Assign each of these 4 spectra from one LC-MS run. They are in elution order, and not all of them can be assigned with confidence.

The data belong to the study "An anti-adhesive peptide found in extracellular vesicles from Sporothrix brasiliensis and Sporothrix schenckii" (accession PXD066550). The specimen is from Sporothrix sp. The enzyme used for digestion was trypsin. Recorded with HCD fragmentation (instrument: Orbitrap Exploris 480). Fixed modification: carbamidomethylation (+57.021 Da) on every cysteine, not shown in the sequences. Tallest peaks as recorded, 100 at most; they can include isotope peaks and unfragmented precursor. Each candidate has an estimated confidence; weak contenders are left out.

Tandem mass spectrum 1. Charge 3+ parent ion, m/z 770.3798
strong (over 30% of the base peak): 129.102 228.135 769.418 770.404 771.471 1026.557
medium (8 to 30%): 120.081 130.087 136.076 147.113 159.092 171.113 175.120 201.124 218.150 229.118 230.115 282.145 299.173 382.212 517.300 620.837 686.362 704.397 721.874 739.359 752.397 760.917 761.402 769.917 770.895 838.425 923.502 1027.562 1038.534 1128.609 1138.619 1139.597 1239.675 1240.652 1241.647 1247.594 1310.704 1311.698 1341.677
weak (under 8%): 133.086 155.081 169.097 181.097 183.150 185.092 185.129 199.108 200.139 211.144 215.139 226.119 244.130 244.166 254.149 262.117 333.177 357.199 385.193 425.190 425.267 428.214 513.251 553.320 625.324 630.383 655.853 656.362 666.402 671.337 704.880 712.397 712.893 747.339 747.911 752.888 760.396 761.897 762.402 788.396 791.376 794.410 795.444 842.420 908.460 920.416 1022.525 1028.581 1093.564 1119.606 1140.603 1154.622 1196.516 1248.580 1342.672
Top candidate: HVVTTSYVSPAMLELDQQCK isolated at M+3 0.45
Identified fragments: y1-18 (129.102); y1-17 (130.087); immonium Y (136.076); y1 (147.113); b6 (625.324); a7 (760.396); a7 M+1 (761.402); a7 M+2 (762.402); b7 (788.396); y6 (791.376); y7 (920.416)

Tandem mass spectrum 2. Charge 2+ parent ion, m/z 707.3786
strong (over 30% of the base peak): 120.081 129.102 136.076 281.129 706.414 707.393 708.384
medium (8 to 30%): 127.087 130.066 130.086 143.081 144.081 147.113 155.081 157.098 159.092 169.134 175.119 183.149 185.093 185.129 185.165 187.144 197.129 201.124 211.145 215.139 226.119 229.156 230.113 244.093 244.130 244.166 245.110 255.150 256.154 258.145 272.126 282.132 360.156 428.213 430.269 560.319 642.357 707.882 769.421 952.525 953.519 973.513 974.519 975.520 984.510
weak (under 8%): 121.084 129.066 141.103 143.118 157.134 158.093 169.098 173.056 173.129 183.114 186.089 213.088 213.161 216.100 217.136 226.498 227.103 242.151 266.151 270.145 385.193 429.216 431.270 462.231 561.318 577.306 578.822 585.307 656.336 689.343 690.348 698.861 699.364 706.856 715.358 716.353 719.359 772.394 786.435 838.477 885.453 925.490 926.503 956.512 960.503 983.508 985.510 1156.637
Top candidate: (+43.01)-LITRDPVNWEK 0.65
Identified fragments: a1 (129.102); y1-17 (130.086); y1 (147.113); b1 (157.098); immonium W (159.092); y2-18 (258.145); y3 (462.231); b5 (642.357); prec-17(2+) (698.861); prec-17(2+) M+1 (699.364); y6 (772.394); b7 (838.477); b8 (952.525)

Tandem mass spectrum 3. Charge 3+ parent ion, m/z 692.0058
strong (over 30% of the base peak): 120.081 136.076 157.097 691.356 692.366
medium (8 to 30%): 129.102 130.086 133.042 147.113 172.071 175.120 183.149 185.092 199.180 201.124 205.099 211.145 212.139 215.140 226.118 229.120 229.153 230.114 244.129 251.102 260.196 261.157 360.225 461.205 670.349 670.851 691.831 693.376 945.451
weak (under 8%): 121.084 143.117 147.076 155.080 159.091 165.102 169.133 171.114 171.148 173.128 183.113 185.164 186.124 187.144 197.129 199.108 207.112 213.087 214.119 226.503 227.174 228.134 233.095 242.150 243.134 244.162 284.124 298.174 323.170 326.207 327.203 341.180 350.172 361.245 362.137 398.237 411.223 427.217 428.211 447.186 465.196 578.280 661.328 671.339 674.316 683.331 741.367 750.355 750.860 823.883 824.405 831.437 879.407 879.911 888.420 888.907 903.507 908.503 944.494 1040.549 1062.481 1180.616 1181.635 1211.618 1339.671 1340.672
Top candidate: SPLEFCPSDHSNDILTIK isolated at M+1 0.99
Identified fragments: immonium F (120.081); immonium F M+1 (121.084); y1-18 (129.102); y1-17 (130.086); immonium C(cam) (133.042); y1 (147.113); a2 (157.097); b2 (185.092); y4-17(2+) (229.153); y2 (260.196); b3 (298.174); y3 (361.245); b4 (427.217); y12-18(2+) (661.328); y12(2+) (670.349); y12(2+) M+1 (670.851); y13-18(2+) (741.367); y13(2+) (750.355); y13(2+) M+1 (750.860); y14(2+) (823.883); y15-18(2+) (879.407); y15-18(2+) M+1 (879.911); y15(2+) (888.420); y8 (903.507); y12 (1339.671); y12 M+1 (1340.672)

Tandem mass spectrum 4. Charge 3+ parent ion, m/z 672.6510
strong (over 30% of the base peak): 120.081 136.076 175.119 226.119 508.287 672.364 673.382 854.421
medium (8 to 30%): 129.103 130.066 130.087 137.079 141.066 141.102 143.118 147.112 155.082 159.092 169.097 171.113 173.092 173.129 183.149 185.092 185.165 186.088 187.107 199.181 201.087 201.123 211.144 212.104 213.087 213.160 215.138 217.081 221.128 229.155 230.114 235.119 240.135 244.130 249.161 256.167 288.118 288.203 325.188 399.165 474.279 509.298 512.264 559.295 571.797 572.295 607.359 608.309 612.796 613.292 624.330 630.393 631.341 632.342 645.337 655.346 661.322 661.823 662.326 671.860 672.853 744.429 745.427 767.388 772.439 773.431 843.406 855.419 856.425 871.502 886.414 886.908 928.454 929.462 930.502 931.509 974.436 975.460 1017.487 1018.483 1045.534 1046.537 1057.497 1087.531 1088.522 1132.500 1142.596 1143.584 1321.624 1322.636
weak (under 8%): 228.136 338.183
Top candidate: GSVSEAYPHLMFEGFTSR isolated at M+1 0.90
Identified fragments: immonium F (120.081); immonium Y (136.076); immonium Y M+1 (137.079); y1 (175.119); b3-18 (226.119); b3 (244.130); internal SEA (288.118); y10(2+) (612.796); y10(2+) M+1 (613.292); y11(2+) (661.322); y11(2+) M+1 (661.823); y11(2+) M+2 (662.326); y7 (843.406); y15(2+) (886.414); y15(2+) M+1 (886.908); y8 (974.436); y9 (1087.531); y11 (1321.624); y11 M+1 (1322.636)